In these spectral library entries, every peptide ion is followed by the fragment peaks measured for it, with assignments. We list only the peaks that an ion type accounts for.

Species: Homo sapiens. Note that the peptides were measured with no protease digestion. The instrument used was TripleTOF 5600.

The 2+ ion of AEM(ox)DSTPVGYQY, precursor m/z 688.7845
136.077/66 = immonium Y; 173.094/18 = a(2); 201.083/26 = b(2); 292.129/100 = y(2)-H2O; 293.114/25 = y(2)-NH3; 310.141/17 = y(2); 349.149/9 = int. GYQ; 463.149/11 = b(4); 486.179/10 = b(5)-CH4SO; 545.272/18 = int. PVGYQ
550.176/7 = b(5); 633.221/13 = b(6)-H2O; 726.348/17 = y(6); 730.270/9 = b(7)-H2O; 847.344/8 = b(8); 904.370/7 = b(9)
Chance of being right: 99%

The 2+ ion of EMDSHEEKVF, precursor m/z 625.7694
84.081/31 = immonium K-NH3; 110.072/25 = immonium H; 233.096/22 = a(2); 265.154/45 = y(2); 358.109/19 = b(3)-H2O; 582.199/30 = b(5)-H2O; 711.232/15 = b(6)-H2O; 729.249/30 = b(6); 840.286/46 = b(7)-H2O; 858.281/19 = b(7)
968.360/22 = b(8)-H2O; 986.406/23 = b(8); 990.454/34 = y(8); 1067.451/45 = b(9)-H2O; 1085.436/45 = b(9); 1250.537/100 = parent
Chance of being right: 99%

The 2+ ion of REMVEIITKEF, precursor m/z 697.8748
84.046/4 = immonium E-H2O; 84.082/6 = immonium K-NH3; 86.098/10 = immonium L/I; 212.142/5 = int. TK-H2O; 230.150/25 = int. TK; 269.129/3 = b(2)-NH3; 277.115/13 = y(2)-H2O; 359.192/6 = int. TKE; 423.222/7 = y(3); 499.230/5 = b(4)-NH3
524.277/6 = y(4); 617.308/9 = a(5); 628.276/6 = b(5)-NH3; 645.301/46 = b(5); 741.354/5 = b(6)-NH3; 758.389/39 = b(6); 871.473/31 = b(7); 954.511/9 = b(8)-H2O; 972.521/21 = b(8); 1082.598/4 = b(9)-H2O
1100.604/7 = b(9); 1201.666/3 = a(10); 1211.642/20 = b(10)-H2O; 1229.663/58 = b(10); 1394.735/100 = parent
Chance of being right: 99%